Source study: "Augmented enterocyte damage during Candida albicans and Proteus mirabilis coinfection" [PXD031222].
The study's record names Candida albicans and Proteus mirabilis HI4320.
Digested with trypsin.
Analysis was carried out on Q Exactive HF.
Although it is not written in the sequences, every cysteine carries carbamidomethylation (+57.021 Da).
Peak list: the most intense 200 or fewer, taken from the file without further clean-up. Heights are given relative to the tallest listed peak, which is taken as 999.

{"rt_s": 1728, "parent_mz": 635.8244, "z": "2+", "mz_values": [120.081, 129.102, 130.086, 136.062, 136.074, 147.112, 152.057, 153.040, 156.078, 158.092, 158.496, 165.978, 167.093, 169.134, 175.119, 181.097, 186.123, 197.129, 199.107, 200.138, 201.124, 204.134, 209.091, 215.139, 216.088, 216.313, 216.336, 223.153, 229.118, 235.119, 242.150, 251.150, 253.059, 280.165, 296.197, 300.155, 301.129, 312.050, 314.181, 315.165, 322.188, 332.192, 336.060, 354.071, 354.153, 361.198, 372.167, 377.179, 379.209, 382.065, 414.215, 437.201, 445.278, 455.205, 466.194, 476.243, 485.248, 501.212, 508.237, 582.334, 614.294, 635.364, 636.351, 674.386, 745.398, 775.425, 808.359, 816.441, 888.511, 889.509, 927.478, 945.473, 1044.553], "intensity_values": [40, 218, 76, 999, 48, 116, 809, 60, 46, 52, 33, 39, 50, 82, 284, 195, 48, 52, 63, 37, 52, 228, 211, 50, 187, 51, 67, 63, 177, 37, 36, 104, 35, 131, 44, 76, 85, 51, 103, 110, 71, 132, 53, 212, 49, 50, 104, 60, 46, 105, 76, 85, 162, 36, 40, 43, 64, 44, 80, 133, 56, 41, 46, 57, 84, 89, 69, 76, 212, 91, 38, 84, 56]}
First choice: EPVEAYHLQGK
P(correct): 99%
Formula: C57H87N15O18
Precursor mass error: -0.9 ppm
Share of listed intensity explained: 34%
Ions assigned: 129.102 y1-H2O, 130.086 y1-NH3, 136.074 Y immonium, 147.112 y1, 186.123 y2-H2O, 199.107 a2, 204.134 y2, 209.091 b2-H2O, 300.155 int(VEA), 314.181 y3-H2O, 315.165 y3-NH3, 332.192 y3, 372.167 int(AYH), 379.209 int(HLQ), 414.215 int(YHL), 437.201 b4-H2O, 445.278 y4, 455.205 b4, 485.248 int(AYHL), 501.212 int(EAYH), 508.237 b5-H2O, 582.334 y5, 745.398 y6, 808.359 b7-H2O, 816.441 y7, 927.478 y8-H2O, 945.473 y8, 1044.553 y9